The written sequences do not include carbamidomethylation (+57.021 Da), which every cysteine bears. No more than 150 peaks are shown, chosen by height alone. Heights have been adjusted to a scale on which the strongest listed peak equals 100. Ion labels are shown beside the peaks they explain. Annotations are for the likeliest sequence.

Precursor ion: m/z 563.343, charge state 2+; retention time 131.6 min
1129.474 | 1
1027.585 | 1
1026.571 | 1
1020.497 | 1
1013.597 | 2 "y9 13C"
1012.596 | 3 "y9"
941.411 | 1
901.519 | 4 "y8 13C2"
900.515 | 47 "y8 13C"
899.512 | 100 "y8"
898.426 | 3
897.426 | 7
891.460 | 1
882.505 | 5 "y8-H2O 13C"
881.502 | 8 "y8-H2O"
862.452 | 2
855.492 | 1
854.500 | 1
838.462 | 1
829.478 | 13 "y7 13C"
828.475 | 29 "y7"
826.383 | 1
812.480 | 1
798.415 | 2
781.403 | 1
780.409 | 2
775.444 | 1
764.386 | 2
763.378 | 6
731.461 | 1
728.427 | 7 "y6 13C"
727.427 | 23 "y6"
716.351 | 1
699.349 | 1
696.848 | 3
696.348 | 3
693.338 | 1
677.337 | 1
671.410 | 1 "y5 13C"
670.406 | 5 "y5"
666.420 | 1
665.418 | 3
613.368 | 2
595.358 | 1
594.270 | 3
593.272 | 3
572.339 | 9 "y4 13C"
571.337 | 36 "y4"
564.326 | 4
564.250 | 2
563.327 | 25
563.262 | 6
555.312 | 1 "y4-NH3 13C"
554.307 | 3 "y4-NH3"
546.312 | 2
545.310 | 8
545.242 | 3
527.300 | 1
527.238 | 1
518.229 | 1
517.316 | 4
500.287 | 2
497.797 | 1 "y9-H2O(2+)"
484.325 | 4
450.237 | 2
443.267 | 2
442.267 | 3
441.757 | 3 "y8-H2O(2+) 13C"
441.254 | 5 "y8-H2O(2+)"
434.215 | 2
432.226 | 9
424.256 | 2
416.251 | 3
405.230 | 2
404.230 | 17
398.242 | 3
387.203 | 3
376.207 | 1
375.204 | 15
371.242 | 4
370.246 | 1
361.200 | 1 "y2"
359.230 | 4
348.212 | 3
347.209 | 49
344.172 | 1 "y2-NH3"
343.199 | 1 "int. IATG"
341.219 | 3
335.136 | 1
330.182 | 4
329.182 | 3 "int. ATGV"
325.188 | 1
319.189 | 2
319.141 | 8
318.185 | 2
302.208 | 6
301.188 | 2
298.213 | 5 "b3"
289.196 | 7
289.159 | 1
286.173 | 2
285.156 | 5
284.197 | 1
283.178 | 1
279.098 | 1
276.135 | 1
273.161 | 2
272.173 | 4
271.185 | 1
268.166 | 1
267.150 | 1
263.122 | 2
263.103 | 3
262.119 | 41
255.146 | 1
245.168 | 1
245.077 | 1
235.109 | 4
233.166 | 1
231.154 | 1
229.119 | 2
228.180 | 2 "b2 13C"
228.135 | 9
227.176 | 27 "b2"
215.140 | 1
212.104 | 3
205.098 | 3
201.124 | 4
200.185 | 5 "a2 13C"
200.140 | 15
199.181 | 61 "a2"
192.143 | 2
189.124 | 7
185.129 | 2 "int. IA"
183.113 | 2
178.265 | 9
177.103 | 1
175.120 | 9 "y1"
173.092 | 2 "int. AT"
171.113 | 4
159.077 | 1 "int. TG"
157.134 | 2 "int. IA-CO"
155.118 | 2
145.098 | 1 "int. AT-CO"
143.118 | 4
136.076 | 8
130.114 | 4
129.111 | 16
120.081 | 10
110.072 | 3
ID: LIATGVPIWR
P(correct): 0.99
Competing matches: none close
PTMs: none; Elemental formula: C54H88N14O12; Theoretical neutral mass: 1124.6706 Da; Measured neutral mass: 1124.671 Da; Residues the ladder does not order: P7-I8

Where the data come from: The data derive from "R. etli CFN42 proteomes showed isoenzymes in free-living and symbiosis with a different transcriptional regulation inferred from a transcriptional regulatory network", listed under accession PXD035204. Sample species: Rhizobium etli CFN 42. Conditions of this sample: strain: CFN42; material: free-living cells; setting: free-living culture; time: 6 h growth; medium: minimal medium with ammonium chloride and succinate. The digesting enzyme was trypsin. The peptide ions were fragmented by HCD; the mass spectrometer was LTQ.